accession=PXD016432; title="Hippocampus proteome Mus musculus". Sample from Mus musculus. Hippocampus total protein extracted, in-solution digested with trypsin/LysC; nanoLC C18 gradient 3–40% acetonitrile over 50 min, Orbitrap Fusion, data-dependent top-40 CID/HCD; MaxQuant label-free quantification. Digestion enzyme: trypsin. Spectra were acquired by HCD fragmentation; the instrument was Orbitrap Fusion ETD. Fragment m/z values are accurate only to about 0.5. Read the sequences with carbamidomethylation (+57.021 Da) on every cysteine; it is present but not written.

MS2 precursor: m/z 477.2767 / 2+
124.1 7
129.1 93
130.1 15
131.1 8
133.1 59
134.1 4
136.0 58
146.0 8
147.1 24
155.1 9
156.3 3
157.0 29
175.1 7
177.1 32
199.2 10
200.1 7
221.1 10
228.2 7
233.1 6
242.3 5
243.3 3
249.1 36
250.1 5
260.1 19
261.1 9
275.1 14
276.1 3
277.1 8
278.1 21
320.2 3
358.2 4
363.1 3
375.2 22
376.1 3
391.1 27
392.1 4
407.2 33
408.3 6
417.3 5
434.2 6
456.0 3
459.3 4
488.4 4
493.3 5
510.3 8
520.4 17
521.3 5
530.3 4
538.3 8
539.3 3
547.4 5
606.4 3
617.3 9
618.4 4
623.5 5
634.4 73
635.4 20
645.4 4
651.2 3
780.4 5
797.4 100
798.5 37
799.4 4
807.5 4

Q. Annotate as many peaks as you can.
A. y1+ (147.1), y2+ (260.1), y3+ (407.2), y4+ (520.4), y5+ (634.4), y6+ (797.4), b1+ (157.0), b2+ (320.2), b3+ (434.2), b4+ (547.4), b6+ (807.5), y2-H2O+ (242.3), y5-NH3+ (617.3), y6-NH3+ (780.4), b3-NH3+ (417.3), b4-NH3+ (530.3), a1+ (129.1), imm Y (136.0), y3+ 13C (408.3), y4+ 13C (521.3), y5-NH3+ 13C (618.4), y5+ 13C (635.4), y6+ 13C (798.5)

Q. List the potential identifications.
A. [+43.0058]-LYNLFLK (very likely, 85%)

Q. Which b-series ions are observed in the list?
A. b1, b2, b3, b4 and b6.

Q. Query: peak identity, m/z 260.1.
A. m/z: 260.1 | Ion: y2+ | Description: the last 2 residues (LK), charge 1+

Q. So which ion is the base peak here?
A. The peak at m/z 797.4 is assigned to y6+, which represents the last 6 residues (YNLFLK), charge 1+.